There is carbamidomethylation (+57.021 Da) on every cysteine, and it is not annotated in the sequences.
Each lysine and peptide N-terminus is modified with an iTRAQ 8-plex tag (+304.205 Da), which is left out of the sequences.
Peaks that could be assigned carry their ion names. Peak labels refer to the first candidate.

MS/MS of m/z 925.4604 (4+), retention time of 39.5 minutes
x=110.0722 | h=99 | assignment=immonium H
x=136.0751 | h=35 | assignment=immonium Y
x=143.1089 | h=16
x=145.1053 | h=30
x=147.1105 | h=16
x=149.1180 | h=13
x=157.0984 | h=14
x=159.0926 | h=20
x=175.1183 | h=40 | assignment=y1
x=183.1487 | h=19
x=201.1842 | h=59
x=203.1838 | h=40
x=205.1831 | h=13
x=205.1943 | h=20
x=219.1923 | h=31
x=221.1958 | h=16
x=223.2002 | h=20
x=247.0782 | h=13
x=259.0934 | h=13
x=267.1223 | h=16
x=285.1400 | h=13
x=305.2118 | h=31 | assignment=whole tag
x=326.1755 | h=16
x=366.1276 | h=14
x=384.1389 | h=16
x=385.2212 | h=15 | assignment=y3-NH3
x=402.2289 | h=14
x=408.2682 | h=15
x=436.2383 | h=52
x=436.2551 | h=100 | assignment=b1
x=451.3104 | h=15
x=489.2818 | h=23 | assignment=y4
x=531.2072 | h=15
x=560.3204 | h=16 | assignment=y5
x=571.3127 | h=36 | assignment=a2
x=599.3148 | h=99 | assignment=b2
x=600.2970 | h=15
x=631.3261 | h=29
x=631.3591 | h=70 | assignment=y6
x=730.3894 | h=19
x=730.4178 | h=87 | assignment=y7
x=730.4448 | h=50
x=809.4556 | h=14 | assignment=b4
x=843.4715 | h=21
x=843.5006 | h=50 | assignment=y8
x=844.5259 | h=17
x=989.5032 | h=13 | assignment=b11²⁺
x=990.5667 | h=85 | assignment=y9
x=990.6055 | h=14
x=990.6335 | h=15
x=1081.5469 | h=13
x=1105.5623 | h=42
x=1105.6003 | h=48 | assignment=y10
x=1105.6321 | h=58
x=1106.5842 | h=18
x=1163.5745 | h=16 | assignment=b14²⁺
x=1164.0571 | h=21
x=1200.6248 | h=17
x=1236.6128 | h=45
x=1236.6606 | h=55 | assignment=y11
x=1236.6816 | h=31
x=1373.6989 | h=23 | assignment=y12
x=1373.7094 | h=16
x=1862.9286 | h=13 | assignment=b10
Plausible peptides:
* MYPIDFEKDDDSNFHMDFIVAASNLR (98%)
Elemental formula: C151[13C]14H248N40[15N]2O50S2; Precursor error: +3.2 ppm; Cleavages seen: 15 of 25; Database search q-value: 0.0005; From protein: Ubiquitin-like modifier-activating enzyme 1 (UBA1, A0ABI7WAR7); Order not shown by the fragments: P3-I4, D5-D10, S12-F14, S23-L25

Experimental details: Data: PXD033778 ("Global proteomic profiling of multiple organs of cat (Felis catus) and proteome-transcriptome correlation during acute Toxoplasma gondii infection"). The biological material was derived from Felis catus. The sample: time: 7 days post-infection. Protease: trypsin. The measurements were made on TripleTOF 5600.